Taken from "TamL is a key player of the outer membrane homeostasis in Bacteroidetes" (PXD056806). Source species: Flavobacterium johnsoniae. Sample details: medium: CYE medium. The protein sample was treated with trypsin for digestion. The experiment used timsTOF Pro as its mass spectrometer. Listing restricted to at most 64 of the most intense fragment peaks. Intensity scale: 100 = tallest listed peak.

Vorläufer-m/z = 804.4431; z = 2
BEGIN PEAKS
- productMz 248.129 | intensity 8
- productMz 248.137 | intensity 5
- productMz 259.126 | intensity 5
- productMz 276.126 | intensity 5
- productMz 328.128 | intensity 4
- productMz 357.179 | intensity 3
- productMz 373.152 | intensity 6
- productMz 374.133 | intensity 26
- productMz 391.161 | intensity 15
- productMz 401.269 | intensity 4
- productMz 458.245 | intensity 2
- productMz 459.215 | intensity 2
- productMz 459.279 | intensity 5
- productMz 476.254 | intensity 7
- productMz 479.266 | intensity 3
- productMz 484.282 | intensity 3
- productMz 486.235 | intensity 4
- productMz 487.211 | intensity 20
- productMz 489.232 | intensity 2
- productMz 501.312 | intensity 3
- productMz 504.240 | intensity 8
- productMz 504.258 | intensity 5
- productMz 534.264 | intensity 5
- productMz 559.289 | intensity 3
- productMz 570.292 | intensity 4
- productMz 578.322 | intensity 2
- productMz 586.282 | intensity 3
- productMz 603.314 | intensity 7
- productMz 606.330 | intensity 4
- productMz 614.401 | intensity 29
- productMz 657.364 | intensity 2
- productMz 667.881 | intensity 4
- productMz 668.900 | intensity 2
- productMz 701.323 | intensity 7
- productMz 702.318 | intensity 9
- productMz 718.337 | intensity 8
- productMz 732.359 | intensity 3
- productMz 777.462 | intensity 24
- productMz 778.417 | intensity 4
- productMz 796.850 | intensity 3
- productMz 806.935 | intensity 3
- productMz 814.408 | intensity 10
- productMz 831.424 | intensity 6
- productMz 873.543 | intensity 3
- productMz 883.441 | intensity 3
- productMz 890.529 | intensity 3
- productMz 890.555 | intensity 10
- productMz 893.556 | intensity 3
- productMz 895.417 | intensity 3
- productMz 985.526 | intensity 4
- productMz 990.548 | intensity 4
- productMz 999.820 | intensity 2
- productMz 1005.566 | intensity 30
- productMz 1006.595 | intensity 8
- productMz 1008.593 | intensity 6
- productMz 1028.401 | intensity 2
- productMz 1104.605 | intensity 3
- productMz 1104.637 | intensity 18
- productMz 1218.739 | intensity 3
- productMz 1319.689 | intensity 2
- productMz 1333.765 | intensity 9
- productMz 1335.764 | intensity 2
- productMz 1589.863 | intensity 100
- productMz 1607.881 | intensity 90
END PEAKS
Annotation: 248.137 [a2]; 373.152 [b3-H2O]; 374.133 [b3-NH3]; 391.161 [b3]; 484.282 [y4-NH3]; 486.235 [b4-H2O]; 487.211 [b4-NH3]; 501.312 [y4]; 504.240 [b4]; 586.282 [b5-NH3]; 603.314 [b5]; 614.401 [y5]; 701.323 [b6-NH3]; 718.337 [b6]; 777.462 [y6]; 814.408 [b7-NH3]; 831.424 [b7]; 890.555 [y7]; 1005.566 [y8]; 1104.637 [y9]; 1319.689 [b11-NH3]; 1607.881 [precursor]
Interpretation: QFDIVDLYITKPR
Confidence: 99%
Modified residues: none
Monoisotopic mass: 1606.8719 Da
Mass error: -0.2 ppm
Backbone bonds with an ion: 7 of 12
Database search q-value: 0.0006
Neutral mass: 1606.872 Da
Order not shown by the fragments: Q1-D3, T10-R13